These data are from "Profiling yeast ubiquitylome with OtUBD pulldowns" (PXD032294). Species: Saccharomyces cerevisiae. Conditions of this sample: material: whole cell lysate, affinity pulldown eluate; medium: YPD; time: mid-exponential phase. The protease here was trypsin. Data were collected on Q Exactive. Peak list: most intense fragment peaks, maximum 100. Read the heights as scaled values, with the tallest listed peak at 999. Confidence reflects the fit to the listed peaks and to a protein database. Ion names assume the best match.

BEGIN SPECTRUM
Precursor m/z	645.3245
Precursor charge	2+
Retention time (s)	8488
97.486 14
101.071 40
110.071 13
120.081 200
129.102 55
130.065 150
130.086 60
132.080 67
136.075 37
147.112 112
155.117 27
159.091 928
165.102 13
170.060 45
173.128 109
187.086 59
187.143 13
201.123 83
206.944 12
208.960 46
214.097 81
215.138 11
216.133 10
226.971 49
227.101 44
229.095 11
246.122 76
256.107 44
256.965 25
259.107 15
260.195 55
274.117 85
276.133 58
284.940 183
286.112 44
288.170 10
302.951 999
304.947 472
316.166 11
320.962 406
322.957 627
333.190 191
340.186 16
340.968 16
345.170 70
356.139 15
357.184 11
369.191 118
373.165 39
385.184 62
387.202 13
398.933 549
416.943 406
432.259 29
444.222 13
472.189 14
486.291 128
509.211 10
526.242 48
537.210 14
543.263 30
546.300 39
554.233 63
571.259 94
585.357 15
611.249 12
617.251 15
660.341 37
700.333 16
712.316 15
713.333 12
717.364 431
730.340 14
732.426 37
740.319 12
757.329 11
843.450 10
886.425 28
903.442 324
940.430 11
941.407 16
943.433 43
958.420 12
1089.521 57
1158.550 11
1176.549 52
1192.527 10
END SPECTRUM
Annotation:
  147.112 y1
  333.190 y2
  432.259 y3
  546.300 y4
  660.341 y5
  717.364 y6
  903.442 y7
  1089.521 y8
  1176.549 y9
  201.123 b2
  387.202 b3
  129.102 y1-H2O
  130.086 y1-NH3
  316.166 y2-NH3
  700.333 y6-NH3
  1158.550 y9-H2O
  369.191 b3-H2O
  940.430 b8-NH3
  173.128 a2
  286.112 int GNN
  385.184 int GNNV
  472.189 int WGNN
  159.091 immonium W
Putative peptide: LSWWGNNVWK, 0.99
Modified residues: none; Error: -0.7 ppm; Backbone bonds with an ion: 9 of 9; Organism: Saccharomyces cerevisiae; Measured neutral mass: 1288.634 Da